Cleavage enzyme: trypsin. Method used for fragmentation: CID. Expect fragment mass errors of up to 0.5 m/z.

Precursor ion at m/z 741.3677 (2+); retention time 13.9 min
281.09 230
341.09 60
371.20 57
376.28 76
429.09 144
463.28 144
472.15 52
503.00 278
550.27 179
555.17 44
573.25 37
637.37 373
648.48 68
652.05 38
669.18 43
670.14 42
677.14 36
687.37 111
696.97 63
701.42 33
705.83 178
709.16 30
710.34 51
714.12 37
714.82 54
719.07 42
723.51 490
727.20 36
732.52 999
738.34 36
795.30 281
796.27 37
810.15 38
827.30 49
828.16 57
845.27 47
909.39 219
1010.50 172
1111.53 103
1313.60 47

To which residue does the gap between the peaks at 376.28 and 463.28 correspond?
They sit 87.00 apart, and that matches serine (S) (residue mass 87.03).

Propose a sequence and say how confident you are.
APSDTTNGTSSSK(+229.16)
Estimated probability: 0.99

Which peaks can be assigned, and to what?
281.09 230 unassigned
341.09 60 unassigned
371.20 57 b4+
376.28 76 y1+
429.09 144 unassigned
463.28 144 y2+
472.15 52 b5+
503.00 278 unassigned
550.27 179 y3+
555.17 44 b6-H2O+
573.25 37 b6+
637.37 373 y4+
648.48 68 unassigned
652.05 38 unassigned
669.18 43 b7-H2O+
670.14 42 unassigned
677.14 36 unassigned
687.37 111 b7+
696.97 63 unassigned
701.42 33 unassigned
705.83 178 y12++
709.16 30 unassigned
710.34 51 unassigned
714.12 37 unassigned
714.82 54 unassigned
719.07 42 unassigned
723.51 490 unassigned
727.20 36 b8-NH3+
732.52 999 prec-H2O++
738.34 36 y5+
795.30 281 y6+
796.27 37 y6+ isotope
810.15 38 unassigned
827.30 49 b9-H2O+
828.16 57 unassigned
845.27 47 b9+
909.39 219 y7+
1010.50 172 y8+
1111.53 103 y9+
1313.60 47 y11+

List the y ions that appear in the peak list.
y1, y2, y3, y4, y5, y6, y7, y8, y9, y11 and y12.

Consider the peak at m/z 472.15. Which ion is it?
Identity of m/z 472.15: b5+ - the first 5 residues (APSDT), charge 1+.